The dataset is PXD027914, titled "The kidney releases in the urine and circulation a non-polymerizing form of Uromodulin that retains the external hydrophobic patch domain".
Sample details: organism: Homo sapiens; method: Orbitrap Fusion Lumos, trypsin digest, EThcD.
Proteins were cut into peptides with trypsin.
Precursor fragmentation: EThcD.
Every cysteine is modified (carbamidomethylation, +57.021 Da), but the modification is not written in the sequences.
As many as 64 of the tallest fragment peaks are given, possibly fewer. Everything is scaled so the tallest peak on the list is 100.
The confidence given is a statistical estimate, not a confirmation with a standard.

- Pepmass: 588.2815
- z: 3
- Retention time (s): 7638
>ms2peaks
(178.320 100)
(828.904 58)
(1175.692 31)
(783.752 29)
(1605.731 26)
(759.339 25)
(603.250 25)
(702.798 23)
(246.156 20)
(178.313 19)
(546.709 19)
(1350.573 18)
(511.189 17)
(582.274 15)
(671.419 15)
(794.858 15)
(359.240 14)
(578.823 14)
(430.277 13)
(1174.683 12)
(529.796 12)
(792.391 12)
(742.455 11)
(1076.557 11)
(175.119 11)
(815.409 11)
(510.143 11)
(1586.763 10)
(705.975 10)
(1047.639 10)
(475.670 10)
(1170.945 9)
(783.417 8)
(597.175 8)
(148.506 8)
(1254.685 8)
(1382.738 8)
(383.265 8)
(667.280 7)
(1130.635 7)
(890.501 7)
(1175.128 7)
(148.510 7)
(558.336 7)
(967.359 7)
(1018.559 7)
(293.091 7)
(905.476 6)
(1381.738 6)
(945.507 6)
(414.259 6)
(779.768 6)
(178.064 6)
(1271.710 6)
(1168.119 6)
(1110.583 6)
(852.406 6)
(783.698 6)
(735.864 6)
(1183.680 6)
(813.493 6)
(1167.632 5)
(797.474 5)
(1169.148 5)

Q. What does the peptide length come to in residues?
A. It has 16 residues.

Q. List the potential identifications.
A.
1. CDCGSQLEAALQAIAR (confidence 0.99)

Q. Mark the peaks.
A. y1 (175.119), c1 (178.064), y2 (246.156), c2 (293.091), y3 (359.240), z4 (414.259), y4 (430.277), c4 (510.143), y5 (558.336), parent-H2O+++ (582.274), c5 (597.175), y6 (671.419), y14-NH3++ (735.864), y7 (742.455), z8 (797.474), y8 (813.493), c8 (967.359), y11 (1183.680), z12 (1254.685), c12 (1350.573), z15 (1586.763), c15 (1605.731)

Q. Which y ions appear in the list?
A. y1, y2, y3, y4, y5, y6, y7, y8 and y11.